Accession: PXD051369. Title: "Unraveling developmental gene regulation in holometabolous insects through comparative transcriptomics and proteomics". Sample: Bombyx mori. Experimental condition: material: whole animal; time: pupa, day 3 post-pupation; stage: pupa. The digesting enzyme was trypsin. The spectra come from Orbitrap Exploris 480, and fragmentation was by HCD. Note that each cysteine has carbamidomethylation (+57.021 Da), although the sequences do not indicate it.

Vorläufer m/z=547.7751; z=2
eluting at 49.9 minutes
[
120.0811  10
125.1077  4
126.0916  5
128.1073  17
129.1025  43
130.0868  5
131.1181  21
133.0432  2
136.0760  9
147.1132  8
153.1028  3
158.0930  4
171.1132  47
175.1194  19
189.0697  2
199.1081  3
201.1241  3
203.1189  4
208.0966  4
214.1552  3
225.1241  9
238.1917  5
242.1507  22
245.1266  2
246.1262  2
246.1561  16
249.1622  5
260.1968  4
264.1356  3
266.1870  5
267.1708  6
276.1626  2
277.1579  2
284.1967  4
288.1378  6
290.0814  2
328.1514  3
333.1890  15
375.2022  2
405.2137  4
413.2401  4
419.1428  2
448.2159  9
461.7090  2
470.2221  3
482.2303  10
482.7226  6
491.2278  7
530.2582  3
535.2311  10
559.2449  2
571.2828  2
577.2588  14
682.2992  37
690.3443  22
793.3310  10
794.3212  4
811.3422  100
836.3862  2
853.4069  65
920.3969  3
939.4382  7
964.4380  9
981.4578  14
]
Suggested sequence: IQYLEDASR - 0.90
Elemental formula: C47H75N13O17 | Intensity explained: 35% | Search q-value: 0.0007 | Protein: KETTIN (Bmkettin, Q8T103) | Residues: 1021-1029 | Species: Bombyx mori
Peak annotations:
[
120.0811  10 = ?
125.1077  4 = ?
126.0916  5 = ?
128.1073  17 = ?
129.1025  43 = ?
130.0868  5 = ?
131.1181  21 = ?
133.0432  2 = ?
136.0760  9 = Y immonium
147.1132  8 = ?
153.1028  3 = ?
158.0930  4 = y1-NH3
171.1132  47 = ?
175.1194  19 = y1
189.0697  2 = ?
199.1081  3 = ?
201.1241  3 = ?
203.1189  4 = ?
208.0966  4 = ?
214.1552  3 = a2
225.1241  9 = b2-NH3
238.1917  5 = ?
242.1507  22 = b2
245.1266  2 = y2-NH3
246.1262  2 = ?
246.1561  16 = ?
249.1622  5 = ?
260.1968  4 = ?
264.1356  3 = ?
266.1870  5 = ?
267.1708  6 = ?
276.1626  2 = ?
277.1579  2 = ?
284.1967  4 = ?
288.1378  6 = ?
290.0814  2 = ?
328.1514  3 = ?
333.1890  15 = y3
375.2022  2 = ?
405.2137  4 = b3
413.2401  4 = ?
419.1428  2 = ?
448.2159  9 = y4
461.7090  2 = ?
470.2221  3 = ?
482.2303  10 = y8-H2O²⁺
482.7226  6 = y8-NH3²⁺
491.2278  7 = ?
530.2582  3 = ?
535.2311  10 = ?
559.2449  2 = y5-H2O
571.2828  2 = ?
577.2588  14 = y5
682.2992  37 = ?
690.3443  22 = y6
793.3310  10 = ?
794.3212  4 = ?
811.3422  100 = ?
836.3862  2 = y7-NH3
853.4069  65 = y7
920.3969  3 = ?
939.4382  7 = ?
964.4380  9 = y8-NH3
981.4578  14 = y8
]